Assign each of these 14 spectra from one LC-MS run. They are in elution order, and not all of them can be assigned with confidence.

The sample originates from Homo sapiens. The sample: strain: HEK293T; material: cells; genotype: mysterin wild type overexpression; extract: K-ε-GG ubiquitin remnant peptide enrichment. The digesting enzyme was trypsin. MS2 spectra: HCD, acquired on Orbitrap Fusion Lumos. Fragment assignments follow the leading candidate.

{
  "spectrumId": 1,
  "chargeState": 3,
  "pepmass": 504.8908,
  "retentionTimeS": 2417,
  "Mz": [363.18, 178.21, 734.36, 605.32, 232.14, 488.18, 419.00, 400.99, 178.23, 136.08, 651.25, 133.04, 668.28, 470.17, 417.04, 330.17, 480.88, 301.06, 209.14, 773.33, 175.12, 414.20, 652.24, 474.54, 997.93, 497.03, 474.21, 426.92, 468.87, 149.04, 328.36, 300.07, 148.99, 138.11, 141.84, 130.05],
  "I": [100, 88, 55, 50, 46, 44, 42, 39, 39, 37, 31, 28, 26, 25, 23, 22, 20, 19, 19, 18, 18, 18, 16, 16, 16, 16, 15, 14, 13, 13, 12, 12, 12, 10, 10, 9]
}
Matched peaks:
y3 363.18
y5 734.36
y4 605.32
y2 232.14
b4 488.18
immonium Y 136.08
b5 651.25
a1 133.04
b4-H2O 470.17
y1 175.12
Best hit: C(cam)PTEYQEK(gg)MGR (0.99)

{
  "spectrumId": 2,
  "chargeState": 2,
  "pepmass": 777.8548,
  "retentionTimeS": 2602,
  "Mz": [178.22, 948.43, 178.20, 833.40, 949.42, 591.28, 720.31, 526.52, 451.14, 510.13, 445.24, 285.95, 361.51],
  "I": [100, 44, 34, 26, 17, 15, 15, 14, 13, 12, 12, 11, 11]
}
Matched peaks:
y8 948.43
y7 833.40
y5 591.28
y6 720.31
Best hit: SYNK(gg)DLESAEER (0.90)

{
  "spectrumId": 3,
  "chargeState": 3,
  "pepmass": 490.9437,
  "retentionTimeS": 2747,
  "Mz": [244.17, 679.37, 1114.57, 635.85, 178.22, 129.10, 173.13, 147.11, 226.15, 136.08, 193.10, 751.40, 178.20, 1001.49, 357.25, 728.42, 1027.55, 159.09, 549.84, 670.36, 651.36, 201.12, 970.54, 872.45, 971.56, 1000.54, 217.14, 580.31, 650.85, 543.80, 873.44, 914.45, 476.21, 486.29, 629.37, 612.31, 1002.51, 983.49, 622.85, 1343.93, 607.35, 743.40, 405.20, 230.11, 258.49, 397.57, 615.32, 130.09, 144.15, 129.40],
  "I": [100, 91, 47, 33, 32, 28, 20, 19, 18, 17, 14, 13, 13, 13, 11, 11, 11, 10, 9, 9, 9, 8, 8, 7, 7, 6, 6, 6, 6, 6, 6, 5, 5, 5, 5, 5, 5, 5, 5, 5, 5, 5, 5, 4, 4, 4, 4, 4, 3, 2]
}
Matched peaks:
y2 244.17
y11++ 679.37
b9 1114.57
y10++ 635.85
y1-H2O 129.10
a2 173.13
y1 147.11
y2-H2O 226.15
y3 357.25
y6 728.42
y8++ 549.84
y11-H2O++ 670.36
b2 201.12
y4 486.29
b6 743.40
y1-NH3 130.09
Best hit: ISGDKK(gg)LEEIPK (0.70); else ISGDK(gg)KLEEIPK (0.30)
The site of the modification is ambiguous.

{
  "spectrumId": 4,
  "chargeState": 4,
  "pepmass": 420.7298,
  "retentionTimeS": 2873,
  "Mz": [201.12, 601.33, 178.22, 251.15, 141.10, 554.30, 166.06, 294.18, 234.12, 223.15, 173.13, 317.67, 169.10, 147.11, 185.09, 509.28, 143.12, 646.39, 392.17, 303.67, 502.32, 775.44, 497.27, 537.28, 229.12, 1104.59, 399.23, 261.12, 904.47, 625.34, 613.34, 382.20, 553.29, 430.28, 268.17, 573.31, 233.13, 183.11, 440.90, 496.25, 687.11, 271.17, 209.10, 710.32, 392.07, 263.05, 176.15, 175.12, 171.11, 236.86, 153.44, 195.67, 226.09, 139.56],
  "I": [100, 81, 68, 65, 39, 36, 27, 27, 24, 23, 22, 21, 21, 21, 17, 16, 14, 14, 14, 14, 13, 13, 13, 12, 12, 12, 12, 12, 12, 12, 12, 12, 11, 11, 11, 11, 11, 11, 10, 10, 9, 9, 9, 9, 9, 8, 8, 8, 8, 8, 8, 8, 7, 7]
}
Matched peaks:
a2 201.12
y9++ 601.33
y1 147.11
y7++ 509.28
y4 646.39
y5 775.44
b2 229.12
y8 1104.59
y6 904.47
Best hit: DLLHPSLEEEK(gg)KK (0.65); else DLLHPSLEEEKK(gg)K (0.30)
The site of the modification is ambiguous.

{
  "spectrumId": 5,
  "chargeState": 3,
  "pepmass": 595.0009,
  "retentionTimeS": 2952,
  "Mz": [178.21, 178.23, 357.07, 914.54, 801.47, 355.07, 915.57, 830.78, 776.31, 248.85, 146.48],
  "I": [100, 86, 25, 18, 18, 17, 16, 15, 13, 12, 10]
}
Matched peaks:
y8 914.54
y7 801.47
Best hit: K(gg)QQQEILAAKPWTK (0.60)

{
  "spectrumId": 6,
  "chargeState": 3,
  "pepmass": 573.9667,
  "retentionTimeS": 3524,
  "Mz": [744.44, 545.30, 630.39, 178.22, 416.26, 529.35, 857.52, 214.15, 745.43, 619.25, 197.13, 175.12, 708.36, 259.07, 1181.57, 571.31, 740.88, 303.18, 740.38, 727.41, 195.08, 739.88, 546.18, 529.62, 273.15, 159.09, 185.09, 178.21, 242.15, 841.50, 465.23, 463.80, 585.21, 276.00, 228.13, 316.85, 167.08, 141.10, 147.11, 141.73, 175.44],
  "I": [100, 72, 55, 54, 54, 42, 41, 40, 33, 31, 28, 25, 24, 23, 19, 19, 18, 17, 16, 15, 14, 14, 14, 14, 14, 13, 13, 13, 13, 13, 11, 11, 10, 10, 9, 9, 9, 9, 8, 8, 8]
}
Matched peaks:
y5 545.30
a2 214.15
y1 175.12
y6 708.36
y9 1181.57
y12++ 2nd isotope 740.88
y12++ isotope 740.38
y12++ 739.88
y5++ 273.15
b2 242.15
Best hit: QLPSLAC(cam)K(gg)YPVSSR (0.90)

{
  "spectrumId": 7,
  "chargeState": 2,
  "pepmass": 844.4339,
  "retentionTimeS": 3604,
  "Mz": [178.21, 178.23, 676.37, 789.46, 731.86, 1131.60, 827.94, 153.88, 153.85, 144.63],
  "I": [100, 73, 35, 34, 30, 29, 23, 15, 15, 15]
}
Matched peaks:
y5 676.37
y6 789.46
y9 1131.60
Best hit: ELENANDLLSATK(gg)R (0.60)

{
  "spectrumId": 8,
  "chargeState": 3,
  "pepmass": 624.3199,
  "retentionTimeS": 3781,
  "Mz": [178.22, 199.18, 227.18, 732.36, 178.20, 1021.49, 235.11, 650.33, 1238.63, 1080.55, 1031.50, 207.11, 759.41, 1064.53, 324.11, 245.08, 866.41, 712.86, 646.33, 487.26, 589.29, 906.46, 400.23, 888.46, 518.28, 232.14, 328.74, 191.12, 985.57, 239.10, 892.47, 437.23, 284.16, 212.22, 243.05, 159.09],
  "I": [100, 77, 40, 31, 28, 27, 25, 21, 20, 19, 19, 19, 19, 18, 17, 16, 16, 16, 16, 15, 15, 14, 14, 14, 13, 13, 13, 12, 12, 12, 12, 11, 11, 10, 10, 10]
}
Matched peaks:
b2 235.11
y5 650.33
y10 1238.63
y8 1080.55
a2 207.11
y11++ 712.86
y4 487.26
y3 400.23
y6 892.47
immonium W 159.09
Best hit: YALVWGTSTK(gg)YSPQR (0.99)

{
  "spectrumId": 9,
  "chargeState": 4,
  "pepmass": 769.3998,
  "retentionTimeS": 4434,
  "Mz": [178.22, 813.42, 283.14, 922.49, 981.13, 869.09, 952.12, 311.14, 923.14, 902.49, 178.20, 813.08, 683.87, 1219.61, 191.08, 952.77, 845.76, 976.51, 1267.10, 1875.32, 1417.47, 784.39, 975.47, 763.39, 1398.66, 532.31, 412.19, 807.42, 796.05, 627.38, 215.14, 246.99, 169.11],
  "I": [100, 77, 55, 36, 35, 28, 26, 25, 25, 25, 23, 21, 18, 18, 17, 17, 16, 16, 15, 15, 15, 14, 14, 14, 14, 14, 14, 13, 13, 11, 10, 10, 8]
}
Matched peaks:
a2 283.14
b2 311.14
y21+++ 813.08
y13++ 683.87
y25+++ 976.51
y5 532.31
b3 412.19
Best hit: FYTLIPHDFGM(ox)K(gg)KPPLLNNADSVQAK (0.35); else FYTLIPHDFGM(ox)KK(gg)PPLLNNADSVQAK (0.25)
The site of the modification is ambiguous.

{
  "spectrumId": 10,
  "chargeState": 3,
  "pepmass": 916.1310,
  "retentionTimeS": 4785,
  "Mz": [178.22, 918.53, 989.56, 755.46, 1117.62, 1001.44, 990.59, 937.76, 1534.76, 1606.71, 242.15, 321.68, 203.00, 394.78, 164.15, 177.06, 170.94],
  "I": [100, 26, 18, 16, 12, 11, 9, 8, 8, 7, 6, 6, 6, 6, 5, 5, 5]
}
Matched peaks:
y8 918.53
y9 989.56
y7 755.46
y10 1117.62
b8 1001.44
Best hit: K(gg)EEENASVIDSAELQAYPALVVEK (0.60)

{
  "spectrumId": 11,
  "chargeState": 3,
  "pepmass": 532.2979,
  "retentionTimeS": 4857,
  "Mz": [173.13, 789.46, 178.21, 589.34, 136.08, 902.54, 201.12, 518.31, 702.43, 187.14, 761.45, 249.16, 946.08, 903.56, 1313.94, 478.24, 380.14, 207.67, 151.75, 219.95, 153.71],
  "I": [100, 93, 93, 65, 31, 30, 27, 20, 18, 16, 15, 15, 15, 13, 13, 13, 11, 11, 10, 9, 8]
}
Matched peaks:
a2 173.13
y6 789.46
y4 589.34
immonium Y 136.08
y7 902.54
b2 201.12
y3 518.31
y5 702.43
internal-TDY 380.14
Best hit: SLLTDYISLAK(gg)TR (0.99)

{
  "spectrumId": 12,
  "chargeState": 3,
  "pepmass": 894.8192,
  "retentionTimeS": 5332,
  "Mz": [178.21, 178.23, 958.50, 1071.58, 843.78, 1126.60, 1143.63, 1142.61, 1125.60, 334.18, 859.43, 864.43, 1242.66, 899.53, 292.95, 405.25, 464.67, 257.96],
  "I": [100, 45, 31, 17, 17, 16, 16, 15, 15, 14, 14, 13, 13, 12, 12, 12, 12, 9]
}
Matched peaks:
y8 958.50
y9 1071.58
y10 isotope 1143.63
y10 1142.61
y20++ 1125.60
b3 334.18
y7 859.43
Best hit: VAYVSFGPHAGK(gg)LVAIVDVIDQNR (0.90)

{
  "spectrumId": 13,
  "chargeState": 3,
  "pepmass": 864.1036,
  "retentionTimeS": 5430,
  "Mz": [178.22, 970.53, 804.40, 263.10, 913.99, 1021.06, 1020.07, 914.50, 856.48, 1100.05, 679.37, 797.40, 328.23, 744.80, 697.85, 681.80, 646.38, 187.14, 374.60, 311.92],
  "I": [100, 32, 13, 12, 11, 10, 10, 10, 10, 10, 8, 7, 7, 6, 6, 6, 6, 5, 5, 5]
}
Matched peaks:
y16++ 970.53
b2 263.10
y15++ 913.99
y17++ 1020.07
y14++ 856.48
y6 646.38
Best hit: FDEC(cam)VLDK(gg)LGWVRPDLGELSK (0.90)

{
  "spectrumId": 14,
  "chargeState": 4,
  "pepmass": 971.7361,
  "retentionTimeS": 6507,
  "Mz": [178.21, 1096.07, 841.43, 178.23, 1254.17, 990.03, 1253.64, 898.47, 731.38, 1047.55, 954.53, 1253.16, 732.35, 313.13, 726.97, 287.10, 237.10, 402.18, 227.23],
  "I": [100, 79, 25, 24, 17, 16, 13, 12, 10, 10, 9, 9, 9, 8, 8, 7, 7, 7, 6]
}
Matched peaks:
y19++ 1096.07
y14++ 841.43
y17++ 990.03
y18++ 1047.55
y16++ 954.53
y22++ 1253.16
b3-H2O 313.13
b4 402.18
Best hit: GSWAC(cam)SIFDLK(gg)NSLPDALLPNLLDRTPNEEIDR (0.60)